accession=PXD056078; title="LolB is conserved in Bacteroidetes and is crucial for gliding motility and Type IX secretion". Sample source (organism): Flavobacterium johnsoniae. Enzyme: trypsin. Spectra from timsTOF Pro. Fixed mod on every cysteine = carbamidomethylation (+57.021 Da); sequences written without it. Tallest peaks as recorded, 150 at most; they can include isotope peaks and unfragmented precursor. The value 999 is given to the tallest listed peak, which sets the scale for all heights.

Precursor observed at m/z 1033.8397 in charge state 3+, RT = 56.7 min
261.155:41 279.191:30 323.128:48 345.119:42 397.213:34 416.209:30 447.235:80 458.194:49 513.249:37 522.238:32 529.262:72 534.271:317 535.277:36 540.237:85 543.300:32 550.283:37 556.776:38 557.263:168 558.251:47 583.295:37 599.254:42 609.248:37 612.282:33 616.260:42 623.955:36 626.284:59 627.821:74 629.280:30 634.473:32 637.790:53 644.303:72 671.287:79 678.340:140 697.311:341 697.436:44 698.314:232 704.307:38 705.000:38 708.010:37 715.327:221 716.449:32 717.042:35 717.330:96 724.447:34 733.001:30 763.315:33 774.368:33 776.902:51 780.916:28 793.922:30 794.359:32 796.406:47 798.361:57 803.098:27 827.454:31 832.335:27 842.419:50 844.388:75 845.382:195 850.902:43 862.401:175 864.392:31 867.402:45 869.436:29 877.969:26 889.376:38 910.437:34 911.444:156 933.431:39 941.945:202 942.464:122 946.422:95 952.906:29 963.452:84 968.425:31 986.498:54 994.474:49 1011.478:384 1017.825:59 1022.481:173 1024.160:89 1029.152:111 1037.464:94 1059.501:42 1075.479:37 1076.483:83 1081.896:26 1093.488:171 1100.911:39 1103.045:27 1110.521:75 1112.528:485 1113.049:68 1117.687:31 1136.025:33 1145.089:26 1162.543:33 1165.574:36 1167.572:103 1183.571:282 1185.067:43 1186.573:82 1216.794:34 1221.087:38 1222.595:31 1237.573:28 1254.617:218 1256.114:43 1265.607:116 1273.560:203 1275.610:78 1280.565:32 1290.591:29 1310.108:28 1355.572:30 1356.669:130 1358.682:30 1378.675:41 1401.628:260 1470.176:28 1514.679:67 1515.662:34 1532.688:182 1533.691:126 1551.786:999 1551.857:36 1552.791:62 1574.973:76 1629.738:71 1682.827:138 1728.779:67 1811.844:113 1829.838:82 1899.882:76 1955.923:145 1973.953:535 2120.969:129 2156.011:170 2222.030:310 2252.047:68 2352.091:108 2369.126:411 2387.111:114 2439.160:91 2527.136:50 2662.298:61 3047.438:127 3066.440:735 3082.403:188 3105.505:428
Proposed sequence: VDDNLSAFTFYQM(ox)PVTAATTNVYSWNK
ID confidence: probable, 90%
PTMs: oxidation on M13 | Elemental formula: C140H203N33O45S | Calculated monoisotopic mass: 3098.4332 Da | Cleavages seen: 19 of 26 | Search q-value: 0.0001 | Source protein: RagB/SusD domain protein (Fjoh_4815, A5FAF6) | Order not shown by the fragments: V1-L5, P14-V15, V22-Y23, N26-K27
Fragment assignments:
* 261.155 = y2
* 447.235 = y3
* 534.271 = y4
* 796.406 = y6
* 910.437 = y7
* 1011.478 = y8
* 1112.528 = y9
* 556.776 = y9++
* 1183.571 = y10
* 1254.617 = y11
* 627.821 = y11++
* 678.340 = y12++
* 1551.786 = y14
* 557.263 = b5
* 644.303 = b6
* 715.327 = b7
* 862.401 = b8
* 963.452 = b9
* 1110.521 = b10
* 1273.560 = b11
* 1401.628 = b12
* 994.474 = y8-NH3
* 1165.574 = y10-H2O
* 583.295 = y10-H2O++
* 1237.573 = y11-NH3
* 2439.160 = y21-NH3
* 540.237 = b5-NH3
* 626.284 = b6-H2O
* 697.311 = b7-H2O
* 844.388 = b8-H2O
* 845.382 = b8-NH3
* 946.422 = b9-NH3
* 1093.488 = b10-NH3
* 1899.882 = b17-NH3
* 529.262 = a5
* 535.277 = y4 13C
* 698.314 = b7-H2O 13C
* 1552.791 = y14 13C